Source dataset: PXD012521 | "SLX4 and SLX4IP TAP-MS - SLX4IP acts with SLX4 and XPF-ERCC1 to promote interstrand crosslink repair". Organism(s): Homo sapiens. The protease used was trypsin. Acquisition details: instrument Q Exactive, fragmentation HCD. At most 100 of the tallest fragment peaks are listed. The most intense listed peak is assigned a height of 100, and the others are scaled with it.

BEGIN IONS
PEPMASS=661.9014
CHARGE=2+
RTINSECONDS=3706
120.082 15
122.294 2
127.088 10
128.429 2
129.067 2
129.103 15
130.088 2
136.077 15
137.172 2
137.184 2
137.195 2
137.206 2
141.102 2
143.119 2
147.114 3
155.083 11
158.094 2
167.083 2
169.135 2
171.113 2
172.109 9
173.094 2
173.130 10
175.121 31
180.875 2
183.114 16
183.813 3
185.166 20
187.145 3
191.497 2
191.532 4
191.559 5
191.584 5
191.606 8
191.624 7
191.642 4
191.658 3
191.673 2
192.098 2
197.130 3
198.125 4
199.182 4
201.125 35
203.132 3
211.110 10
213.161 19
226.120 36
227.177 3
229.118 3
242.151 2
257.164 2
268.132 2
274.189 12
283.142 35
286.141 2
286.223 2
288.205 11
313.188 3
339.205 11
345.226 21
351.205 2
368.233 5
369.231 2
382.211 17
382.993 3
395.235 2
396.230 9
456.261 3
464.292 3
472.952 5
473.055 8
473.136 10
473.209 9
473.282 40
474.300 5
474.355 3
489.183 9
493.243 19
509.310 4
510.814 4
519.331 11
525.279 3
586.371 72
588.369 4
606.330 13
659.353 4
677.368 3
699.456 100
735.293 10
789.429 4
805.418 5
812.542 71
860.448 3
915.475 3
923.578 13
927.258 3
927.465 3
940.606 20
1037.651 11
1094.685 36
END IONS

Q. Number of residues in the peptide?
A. Its length is 12 residues.

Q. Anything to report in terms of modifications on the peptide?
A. Modifications to report: none.

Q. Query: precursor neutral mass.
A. M = (m/z − 1.00728) × 2 = 1321.788 Da.

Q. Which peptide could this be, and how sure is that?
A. EVGPQLLLQAVR, confident

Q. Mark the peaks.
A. 175.121 = y(1)+; 274.189 = y(2)+; 345.226 = y(3)+; 473.282 = y(4)+; 586.371 = y(5)+; 699.456 = y(6)+; 812.542 = y(7)+; 940.606 = y(8)+; 1037.651 = y(9)+; 519.331 = y(9)++; 1094.685 = y(10)+; 229.118 = b(2)+; 286.141 = b(3)+; 158.094 = y(1)-NH3+; 257.164 = y(2)-NH3+; 456.261 = y(4)-NH3+; 923.578 = y(8)-NH3+; 510.814 = y(9)-NH3++; 211.110 = b(2)-H2O+; 268.132 = b(3)-H2O+; 493.243 = b(5)-H2O+; 606.330 = b(6)-H2O+; 201.125 = a(2)+; 127.088 = internal-GP-CO; 143.119 = internal-AV-CO; 155.083 = internal-GP; 171.113 = internal-AV; 198.125 = internal-PQ-CO; 199.182 = internal-LL-CO; 226.120 = internal-PQ; 227.177 = internal-LL; 242.151 = internal-QL; 283.142 = internal-GPQ; 313.188 = internal-LQA; 339.205 = internal-PQL; 382.211 = internal-VGPQ; 396.230 = internal-GPQL

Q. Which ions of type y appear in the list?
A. y1, y2, y3, y4, y5, y6, y7, y8, y9 and y10.

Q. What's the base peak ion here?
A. The peak at m/z 699.456 is y(6)+: the last 6 residues (LLQAVR), charge 1+.

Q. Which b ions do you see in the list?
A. b2 and b3.

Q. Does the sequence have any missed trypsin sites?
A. No missed sites.